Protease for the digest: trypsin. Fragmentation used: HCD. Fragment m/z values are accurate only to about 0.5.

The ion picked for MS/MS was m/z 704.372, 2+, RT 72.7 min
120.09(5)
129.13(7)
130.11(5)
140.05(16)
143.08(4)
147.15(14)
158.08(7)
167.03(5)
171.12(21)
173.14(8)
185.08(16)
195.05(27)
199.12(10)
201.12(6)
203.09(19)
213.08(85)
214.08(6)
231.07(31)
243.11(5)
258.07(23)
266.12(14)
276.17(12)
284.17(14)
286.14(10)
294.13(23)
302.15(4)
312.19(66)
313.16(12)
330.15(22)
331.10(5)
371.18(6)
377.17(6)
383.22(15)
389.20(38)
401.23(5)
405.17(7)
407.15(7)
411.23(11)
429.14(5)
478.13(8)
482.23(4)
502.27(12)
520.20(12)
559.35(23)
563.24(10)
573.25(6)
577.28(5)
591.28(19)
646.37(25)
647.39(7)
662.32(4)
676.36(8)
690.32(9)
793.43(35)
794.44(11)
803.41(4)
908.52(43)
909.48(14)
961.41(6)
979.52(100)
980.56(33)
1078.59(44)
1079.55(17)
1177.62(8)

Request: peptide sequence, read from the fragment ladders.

Precursor at m/z 704.372 and 2+, hence neutral mass 1406.729 Da.

From a start of water plus a proton (19.018), the y ions read from the C-terminal end:
y1 147.15: +128.13 = K/Q
y2 276.17: +129.02 = E
y3 389.20: +113.03 = L/I
y4 502.27: +113.07 = L/I
y5 559.35: +57.08 = G
y6 646.37: +87.02 = S
y7 793.43: +147.06 = F
y8 908.52: +115.09 = D
y9 979.52: +71.00 = A
y10 1078.59: +99.07 = V
y11 1177.62: +99.03 = V
Delta (MH+ - last y): 230.12 = tentatively D + D, or E + T, or M + V, order unknown

From the N-terminus, the b series, with one proton (1.007) as its origin:
b2 231.07: +230.06 = tentatively D + D, or E + T, or M + V, order unknown
b3 330.15: +99.08 = V
b4 429.14: +98.99 = V

Combined: <230.06>VVADFSGLLE(K/Q). These steps give only the mass of each gap. Each L may be isoleucine.

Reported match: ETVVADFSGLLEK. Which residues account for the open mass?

ET weighs 230.090, for the gap of 230.06.
Peptide mass: 1406.729 Da (calculated).

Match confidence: secure
Peak assignments: 120.09: immonium F | 129.13: y1-H2O | 147.15: y1 | 203.09: a2 | 213.08: b2-H2O | 231.07: b2 | 258.07: y2-H2O | 276.17: y2 | 302.15: a3 | 312.19: b3-H2O | 330.15: b3 | 371.18: y3-H2O | 389.20: y3 | 401.23: a4 | 411.23: b4-H2O | 429.14: b4 | 482.23: b5-H2O | 502.27: y4 | 559.35: y5 | 646.37: y6 | 647.39: y6 13C | 793.43: y7 | 794.44: y7 13C | 908.52: y8 | 909.48: y8 13C | 961.41: y9-H2O | 979.52: y9 | 980.56: y9 13C | 1078.59: y10 | 1079.55: y10 13C | 1177.62: y11